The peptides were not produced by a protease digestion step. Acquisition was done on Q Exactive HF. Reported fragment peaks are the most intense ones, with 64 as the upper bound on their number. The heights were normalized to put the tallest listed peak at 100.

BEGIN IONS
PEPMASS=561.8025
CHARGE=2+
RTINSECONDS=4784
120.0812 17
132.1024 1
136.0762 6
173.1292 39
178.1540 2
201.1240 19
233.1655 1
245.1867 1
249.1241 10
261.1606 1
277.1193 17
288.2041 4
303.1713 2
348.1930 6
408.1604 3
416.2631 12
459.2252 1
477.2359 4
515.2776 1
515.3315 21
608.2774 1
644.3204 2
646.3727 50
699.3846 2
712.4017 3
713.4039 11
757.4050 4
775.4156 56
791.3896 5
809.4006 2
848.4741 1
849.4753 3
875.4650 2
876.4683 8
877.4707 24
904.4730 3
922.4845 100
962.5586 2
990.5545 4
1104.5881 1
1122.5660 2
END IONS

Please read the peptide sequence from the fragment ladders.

The uncharged mass of the precursor at m/z 561.8025 (2+) is 1121.590 Da.

y ladder as read from the C-terminus, with water plus a proton (19.018) as the base:
y1 132.1024: +113.0846 = L/I
y2 288.2041: +156.1017 = R
y3 416.2631: +128.0590 = Q
y4 515.3315: +99.0684 = V
y5 646.3727: +131.0412 = M
y6 775.4156: +129.0429 = E
y7 922.4845: +147.0689 = F
Remainder from the last y ion to MH+: 200.11 = a gap consistent with L/I + S, or T + V

b ions in order from the N-terminus, measured from a proton (1.007):
b2 201.1240: +200.1167 = a gap consistent with L/I + S, or T + V
b3 348.1930: +147.0690 = F
b4 477.2359: +129.0429 = E
b5 608.2774: +131.0415 = M

Result: (200.1167 Da)FEMVQRL, incomplete where a mass is shown. Any L could be I.

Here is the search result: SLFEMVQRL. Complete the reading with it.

The gap of 200.1167 is SL, calculated 200.116.
Total: 1121.590 Da calculated, 1121.590 Da from the precursor.

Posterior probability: 99%
Peak labels: y1+ +L (132.1024) | y2+ +R (288.2041) | y3+ +Q (416.2631) | y4+ +V (515.3315) | y5+ +M (646.3727) | y6+ +E (775.4156) | y7+ +F (922.4845) | b2+ +SL (201.1240) | b3+ +F (348.1930) | b4+ +E (477.2359) | b5+ +M (608.2774) | y6-H2O+ (757.4050) | y7-H2O+ (904.4730) | b4-H2O+ (459.2252) | a2+ (173.1292) | int(LF-CO) (233.1655) | int(FE-CO) (249.1241) | int(LF) (261.1606) | int(FE) (277.1193) | int(FEM) (408.1604) | int(MVQR) (515.2776) | Imm-F (120.0812)